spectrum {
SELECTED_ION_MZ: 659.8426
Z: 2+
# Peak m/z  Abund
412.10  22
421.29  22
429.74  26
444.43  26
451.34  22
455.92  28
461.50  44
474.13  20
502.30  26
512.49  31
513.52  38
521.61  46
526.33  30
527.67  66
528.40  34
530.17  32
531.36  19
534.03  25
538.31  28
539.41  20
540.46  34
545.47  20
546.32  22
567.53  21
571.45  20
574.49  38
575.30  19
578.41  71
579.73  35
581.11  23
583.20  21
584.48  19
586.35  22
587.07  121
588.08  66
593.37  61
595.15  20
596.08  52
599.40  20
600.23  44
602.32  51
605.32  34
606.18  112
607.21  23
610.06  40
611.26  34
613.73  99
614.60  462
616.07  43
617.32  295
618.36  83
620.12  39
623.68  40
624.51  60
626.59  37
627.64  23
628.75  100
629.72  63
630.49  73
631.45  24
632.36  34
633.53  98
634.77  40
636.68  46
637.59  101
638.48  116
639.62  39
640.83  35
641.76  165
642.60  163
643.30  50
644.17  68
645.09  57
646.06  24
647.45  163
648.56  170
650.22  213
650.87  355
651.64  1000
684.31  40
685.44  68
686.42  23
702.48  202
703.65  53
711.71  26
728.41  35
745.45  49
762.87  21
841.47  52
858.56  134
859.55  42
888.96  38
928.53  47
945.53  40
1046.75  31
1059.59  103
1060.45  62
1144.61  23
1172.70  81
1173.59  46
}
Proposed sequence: LFP[Oxidation]Y[Phospho]IQK[Oxidation]GLK [80%]; or anything else [20%]
Measured neutral mass: 1317.671 Da
Marked peaks: b9 2+ 587.07, b4-H2O 599.40, b4 617.32, b4 M+1 618.36, prec-H2O 2+ 650.87, y6 702.48, y6 M+1 703.65, b6-NH3 841.47, b6 858.56, b6 M+1 859.55, y7-NH3 928.53, y7 945.53, b8 1059.59, b8 M+1 1060.45, b9 1172.70, b9 M+1 1173.59

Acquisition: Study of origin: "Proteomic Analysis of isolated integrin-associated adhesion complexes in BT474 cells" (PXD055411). The biological material was derived from Homo sapiens. Isolated adhesion complexes digested to peptides; nanoACQUITY UPLC with 0.1% formic acid/acetonitrile gradient, LTQ-Orbitrap XL, Orbitrap MS at 30,000 resolution, top-12 ion trap MS/MS, dynamic exclusion. The sample: strain: BT474; material: isolated integrin-associated adhesion complexes. Fragment tolerance: 0.5 m/z.